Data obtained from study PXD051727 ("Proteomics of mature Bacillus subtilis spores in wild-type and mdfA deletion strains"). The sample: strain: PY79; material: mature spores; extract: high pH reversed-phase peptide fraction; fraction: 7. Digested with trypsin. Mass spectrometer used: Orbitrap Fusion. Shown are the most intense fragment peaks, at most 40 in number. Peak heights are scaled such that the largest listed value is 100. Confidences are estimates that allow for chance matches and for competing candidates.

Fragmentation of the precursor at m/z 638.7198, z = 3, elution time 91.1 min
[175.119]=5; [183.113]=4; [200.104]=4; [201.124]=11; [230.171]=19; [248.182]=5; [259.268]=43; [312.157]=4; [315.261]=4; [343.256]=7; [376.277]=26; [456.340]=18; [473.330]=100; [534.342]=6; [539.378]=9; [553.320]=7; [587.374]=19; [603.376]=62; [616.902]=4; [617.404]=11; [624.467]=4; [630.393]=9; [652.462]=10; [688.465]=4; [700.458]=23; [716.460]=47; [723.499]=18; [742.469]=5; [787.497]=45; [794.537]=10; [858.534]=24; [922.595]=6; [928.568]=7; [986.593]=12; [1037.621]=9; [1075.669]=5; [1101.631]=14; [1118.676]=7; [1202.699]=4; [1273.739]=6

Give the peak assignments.
  376.277 y1 +K(+229.16)
  473.330 y2 +P
  587.374 y3 +N
  700.458 y4 +L
  928.568 y6 +N(+0.98)I
  343.256 b1 +(+229.16)-I
  456.340 b2 +L
  603.376 b3 +M(+15.99)
  716.460 b4 +L
  787.497 b5 +A
  858.534 b6 +A
  986.593 b7 +Q
  1101.631 b8 +N(+0.98)
  539.378 b3-CH4SO
  652.462 b4-CH4SO
  723.499 b5-CH4SO
  794.537 b6-CH4SO
  922.595 b7-CH4SO
  1037.621 b8-CH4SO
  315.261 a1
  688.465 a4
  200.104 internal-AQ
  230.171 tag ion

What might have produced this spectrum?
(+229.16)-ILM(+15.99)LAAQN(+0.98)ILNPK(+229.16) (0.99)

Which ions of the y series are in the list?
y1, y2, y3, y4 and y6.

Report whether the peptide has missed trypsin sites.
No, none.

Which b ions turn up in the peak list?
b1, b2, b3, b4, b5, b6, b7 and b8.

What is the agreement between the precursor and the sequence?
-2.6 ppm, based on a calculated m/z of 638.7215.